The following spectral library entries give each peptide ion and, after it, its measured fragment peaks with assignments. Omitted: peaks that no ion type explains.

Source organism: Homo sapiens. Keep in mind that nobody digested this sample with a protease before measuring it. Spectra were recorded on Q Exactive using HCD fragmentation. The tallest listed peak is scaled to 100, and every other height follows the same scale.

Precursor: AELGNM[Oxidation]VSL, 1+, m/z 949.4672
72.081  34 "immonium V"
84.045  21 "immonium E-H2O"
86.097  100 "immonium L/I"
219.134  19 "y2"
319.107  51 "int. GNM[Oxidation]"
418.175  38 "int. GNM[Oxidation]V"
432.190  43 "int. LGNM[Oxidation]"
465.236  23 "y4"
468.209  30 "b5-NH3"
485.242  25 "b5"
568.270  27 "b6-CH4SO"
615.243  75 "b6-NH3"
632.268  89 "b6"
667.341  33 "b7-CH4SO"
703.346  40 "a7"
714.312  64 "b7-NH3"
731.333  64 "b7"
749.386  55 "y7"
800.357  24 "b8-H2O"
801.335  30 "b8-NH3"
818.365  28 "b8"
931.459  29 "prec-H2O"
Probability correct: 0.99

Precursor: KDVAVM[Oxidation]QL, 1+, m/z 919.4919
72.082  6 "immonium V"
84.045  4 "immonium Q-NH3"
84.081  15 "immonium K-NH3"
86.097  8 "immonium L/I"
244.131  6 "b2"
260.161  5 "y2"
343.199  5 "b3"
407.196  16 "y3"
414.239  8 "b4"
446.211  4 "int. AVM[Oxidation]Q"
485.309  7 "a5"
506.271  4 "y4"
513.305  35 "b5"
577.306  4 "y5"
596.342  11 "b6-CH4SO"
660.342  9 "b6"
724.398  39 "b7-CH4SO"
760.402  9 "a7"
770.393  9 "b7-H2O"
771.375  5 "b7-NH3"
788.397  70 "b7"
855.493  100 "prec-CH4SO"
901.482  10 "prec-H2O"
902.475  12 "prec-NH3"
Probability correct: 0.99

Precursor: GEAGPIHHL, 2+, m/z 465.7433
70.066  14 "immonium P"
84.045  4 "immonium E-H2O"
86.097  17 "immonium L/I"
101.071  3 "int. AG-CO"
102.055  9 "immonium E"
110.072  11 "immonium H"
129.066  5 "int. AG"
132.102  6 "y1"
155.081  3 "int. GP"
159.076  63 "a2"
187.071  100 "b2"
201.086  3 "int. EA"
240.098  4 "b3-H2O"
258.108  15 "b3"
269.160  19 "y2"
275.125  8 "int. HH"
287.135  3 "a4"
297.119  1 "b4-H2O"
308.682  37 "y5^2"
315.131  6 "b4"
337.192  29 "y6^2"
348.203  4 "int. PIH"
372.711  38 "y7^2"
388.209  2 "y3-H2O"
405.223  8 "int. GPIH"
406.219  27 "y3"
428.226  10 "y8-H2O^2"
456.736  3 "prec-H2O^2"
485.262  4 "int. PIHH"
519.305  7 "y4"
616.356  30 "y5"
673.377  42 "y6"
744.414  47 "y7"
799.380  2 "b8"
Probability correct: 0.99

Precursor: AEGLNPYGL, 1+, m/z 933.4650
70.066  7 "immonium P"
86.097  9 "immonium L/I"
136.076  5 "immonium Y"
171.113  2 "y2-H2O"
201.087  4 "b2"
212.103  4 "int. NP"
233.129  14 "int. PY-CO"
258.108  7 "b3"
261.123  24 "int. PY"
285.156  8 "int. GLN"
318.145  6 "int. PYG"
343.198  7 "a4"
352.187  9 "y3"
371.192  6 "b4"
375.166  6 "int. NPY"
431.229  3 "y4-H2O"
432.184  2 "int. NPYG"
449.240  100 "y4"
457.241  2 "a5"
467.225  5 "b5-H2O"
468.207  10 "b5-NH3"
485.235  13 "b5"
563.283  17 "y5"
565.263  4 "b6-NH3"
582.288  4 "b6"
717.353  3 "a7"
728.323  8 "b7-NH3"
745.351  5 "b7"
802.372  5 "b8"
915.461  3 "prec-H2O"
Probability correct: 0.99

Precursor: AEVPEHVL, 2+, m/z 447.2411
70.066  7 "immonium P"
72.081  52 "immonium V"
84.045  4 "immonium E-H2O"
86.097  34 "immonium L/I"
102.055  11 "immonium E"
110.072  31 "immonium H"
132.102  10 "y1"
173.092  45 "a2"
201.087  100 "b2"
237.134  7 "int. HV"
267.108  3 "int. EH"
272.160  3 "a3"
297.665  12 "y5^2"
300.155  8 "b3"
347.200  6 "y6^2"
364.162  18 "int. PEH"
368.228  15 "y3"
463.230  27 "int. VPEH"
497.272  3 "y4"
576.312  4 "y5-H2O"
594.325  50 "y5"
693.393  19 "y6"
Probability correct: 0.99